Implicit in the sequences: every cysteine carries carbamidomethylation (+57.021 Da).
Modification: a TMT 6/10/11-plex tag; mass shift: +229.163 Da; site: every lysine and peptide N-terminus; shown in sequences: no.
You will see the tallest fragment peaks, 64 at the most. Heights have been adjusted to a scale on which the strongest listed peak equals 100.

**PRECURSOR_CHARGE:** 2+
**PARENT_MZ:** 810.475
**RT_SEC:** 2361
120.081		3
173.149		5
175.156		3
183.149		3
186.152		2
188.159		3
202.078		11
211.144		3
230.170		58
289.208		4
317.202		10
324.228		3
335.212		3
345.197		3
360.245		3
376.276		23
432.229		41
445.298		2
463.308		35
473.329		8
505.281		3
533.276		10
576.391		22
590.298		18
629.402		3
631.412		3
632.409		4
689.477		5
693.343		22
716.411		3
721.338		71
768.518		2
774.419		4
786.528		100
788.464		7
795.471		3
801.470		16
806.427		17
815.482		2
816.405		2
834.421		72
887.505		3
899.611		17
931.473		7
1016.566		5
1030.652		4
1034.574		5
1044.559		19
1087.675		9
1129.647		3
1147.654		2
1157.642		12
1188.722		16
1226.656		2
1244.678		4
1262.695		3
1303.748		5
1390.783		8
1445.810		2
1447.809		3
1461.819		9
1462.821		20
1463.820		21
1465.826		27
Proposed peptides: {"SDTGMLPLLSK": "99%"}
PTMs: only the fixed ones
Monoisotopic mass: 1618.9370 Da
Cleavages seen: 10 of 10
Observed mass: 1618.935 Da
Order taken from the database: none
Fragment annotation:
int LP-CO	183.15
int LP	211.14
tag ion	230.17
a1	289.21
b1	317.20
int LPL	324.23
y1	376.28
b2	432.23
y2-H2O	445.30
y2	463.31
a3	505.28
b3	533.28
y3	576.39
b4	590.30
y4	689.48
a5	693.34
b5	721.34
y5-H2O	768.52
y5	786.53
precursor-H2O^2	801.47
a6	806.43
b6-H2O	816.41
b6	834.42
y6	899.61
b7	931.47
a8	1016.57
y7	1030.65
b8	1044.56
y8	1087.68
a9	1129.65
b9	1157.64
y9	1188.72
b10-H2O	1226.66
b10	1244.68
y10	1303.75

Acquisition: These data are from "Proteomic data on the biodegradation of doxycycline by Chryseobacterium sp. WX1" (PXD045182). Taxonomy: Chryseobacterium sp. P567. The sample: strain: WX1; material: cells; time: 24 h; medium: doxycycline degradation medium. Digest: trypsin. Spectra were recorded on Orbitrap Exploris 480 using HCD fragmentation.